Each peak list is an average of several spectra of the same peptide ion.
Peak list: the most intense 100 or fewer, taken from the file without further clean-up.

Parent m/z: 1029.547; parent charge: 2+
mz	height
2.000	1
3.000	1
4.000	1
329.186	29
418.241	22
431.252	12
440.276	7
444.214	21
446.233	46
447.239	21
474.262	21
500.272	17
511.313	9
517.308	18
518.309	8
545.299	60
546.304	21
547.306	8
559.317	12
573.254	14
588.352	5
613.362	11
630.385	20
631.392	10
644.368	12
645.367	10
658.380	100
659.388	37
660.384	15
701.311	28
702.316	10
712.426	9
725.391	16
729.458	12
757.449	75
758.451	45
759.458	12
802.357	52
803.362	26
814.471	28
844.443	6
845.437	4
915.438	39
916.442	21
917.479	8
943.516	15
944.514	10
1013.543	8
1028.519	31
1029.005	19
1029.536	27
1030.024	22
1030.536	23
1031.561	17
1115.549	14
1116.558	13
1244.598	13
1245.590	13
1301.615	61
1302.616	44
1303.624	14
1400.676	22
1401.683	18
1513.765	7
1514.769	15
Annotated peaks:
y3+ +PGR	329.186
y4+ +D	444.214
y5+ +E	573.254
y6+ +Q	701.311
y7+ +T	802.357
y8+ +L	915.438
y10+ +SL	1115.549
y11+ +E	1244.598
y12+ +G	1301.615
y13+ +V	1400.676
y14+ +L	1513.765
b5+	446.233
b6+ +V	545.299
b7+ +L	658.380
b8+ +V	757.449
b9+ +G	814.471
b10+ +E	943.516
a5+	418.241
a6+	517.308
a7+	630.385
a8+	729.458
parent++	1029.536
FAVL internal	431.252
b5+ M+1	447.239
a6+ M+1	518.309
b6+ M+1	546.304
b6+ M+2	547.306
a7+ M+1	631.392
b7+ M+1	659.388
b7+ M+2	660.384
y6+ M+1	702.316
b8+ M+1	758.451
b8+ M+2	759.458
y7+ M+1	803.362
y8+ M+1	916.442
b10+ M+1	944.514
parent++ M+1	1030.024
parent++ M+2	1030.536
y10+ M+1	1116.558
y11+ M+1	1245.590
y12+ M+1	1302.616
y12+ M+2	1303.624
y13+ M+1	1401.683
Interpretation: AGVFAVLVGESLLTQEDPGR
Match probability: 0.99
Competing matches: none
PTMs: none; Calculated mass: 2057.0793 Da; Backbone bonds with an ion: 12 of 19; Residues whose order the peaks leave open: A1-A5, S11-L12, P18-R20

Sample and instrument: Species sampled: Zea mays. Tandem mass spectra were obtained by CID.